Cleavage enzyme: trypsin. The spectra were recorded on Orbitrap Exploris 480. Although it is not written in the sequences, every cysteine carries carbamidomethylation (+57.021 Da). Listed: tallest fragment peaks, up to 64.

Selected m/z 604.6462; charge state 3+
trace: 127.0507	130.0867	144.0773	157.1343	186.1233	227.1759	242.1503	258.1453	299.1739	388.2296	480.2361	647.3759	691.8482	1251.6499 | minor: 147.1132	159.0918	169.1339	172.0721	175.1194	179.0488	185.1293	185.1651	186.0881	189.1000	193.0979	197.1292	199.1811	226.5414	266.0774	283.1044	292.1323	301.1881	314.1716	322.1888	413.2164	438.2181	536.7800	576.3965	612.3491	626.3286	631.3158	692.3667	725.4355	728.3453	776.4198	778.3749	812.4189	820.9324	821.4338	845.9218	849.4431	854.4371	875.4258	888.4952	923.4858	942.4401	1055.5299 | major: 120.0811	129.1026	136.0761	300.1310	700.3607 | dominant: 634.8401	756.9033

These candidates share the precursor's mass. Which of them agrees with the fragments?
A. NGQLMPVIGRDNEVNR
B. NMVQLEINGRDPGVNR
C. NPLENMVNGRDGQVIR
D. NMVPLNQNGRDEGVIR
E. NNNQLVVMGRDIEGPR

A

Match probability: 0.99
Peak labels: 175.1194 y_1; 388.2296 y_3; 631.3158 y_5; 480.2361 y_8^2+; 536.7800 y_9^2+; 634.8401 y_11^2+; 700.3607 y_12^2+; 756.9033 y_13^2+; 820.9324 y_14^2+; 849.4431 y_15^2+; 172.0721 b_2; 300.1310 b_3; 413.2164 b_4; 942.4401 y_8-NH3; 1055.5299 y_9-NH3; 1251.6499 y_11-NH3; 626.3286 y_11-NH3^2+; 691.8482 y_12-NH3^2+; 812.4189 y_14-NH3^2+; 283.1044 b_3-NH3; 144.0773 a_2; 169.1339 internal PV-CO; 186.0881 internal GQ; 197.1292 internal PV; 242.1503 internal QL; 299.1739 internal GQL; 821.4338 y_14^2+ M+1